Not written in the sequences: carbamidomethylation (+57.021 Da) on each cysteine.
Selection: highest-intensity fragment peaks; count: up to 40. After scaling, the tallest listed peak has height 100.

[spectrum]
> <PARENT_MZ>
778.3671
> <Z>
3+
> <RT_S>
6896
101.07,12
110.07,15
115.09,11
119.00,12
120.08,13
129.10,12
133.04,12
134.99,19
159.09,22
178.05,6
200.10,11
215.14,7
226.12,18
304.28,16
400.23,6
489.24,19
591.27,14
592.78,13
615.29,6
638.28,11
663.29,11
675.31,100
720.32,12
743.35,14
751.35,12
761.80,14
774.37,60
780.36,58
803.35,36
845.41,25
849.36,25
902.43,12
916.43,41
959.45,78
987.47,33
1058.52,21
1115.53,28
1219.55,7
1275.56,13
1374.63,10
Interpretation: RMAWEEIAQCVNAVGEGEQR
ID confidence: almost certain, 99%
Formula: C96H153N31O33S2; Calculated mass: 2332.0688 Da; Precursor mass error: +4.5 ppm; Explained intensity: 68%; Source protein: Myb/SANT-like DNA-binding domain-containing protein 4 (MSANTD4, Q8NCY6); Protein positions: 45-64; Observed mass: 2332.079 Da; Residues whose order the peaks leave open: R1-E6, G15-E16, G17-R20
Interpreted peaks: {"y6": 675.31, "y9": 959.45, "y7": 774.37, "b13^2": 780.36, "b7": 916.43, "b6": 803.35, "b8": 987.47, "b9": 1115.53, "y8": 845.41, "imm. W": 159.09, "y10": 1058.52, "y4": 489.24, "b10": 1275.56, "imm. Q": 101.07, "imm. C(cam)": 133.04, "int(AQ)": 200.10, "b10^2": 638.28, "b11": 1374.63}

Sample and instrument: The sample is from Homo sapiens. Recorded for this sample: strain: U2OS; material: cells; extract: SUMO-modified peptides enriched; method: Q Exactive HF, unfractionated; fraction: unfractionated. Enzymatic digestion was performed using trypsin. Frag. method: HCD.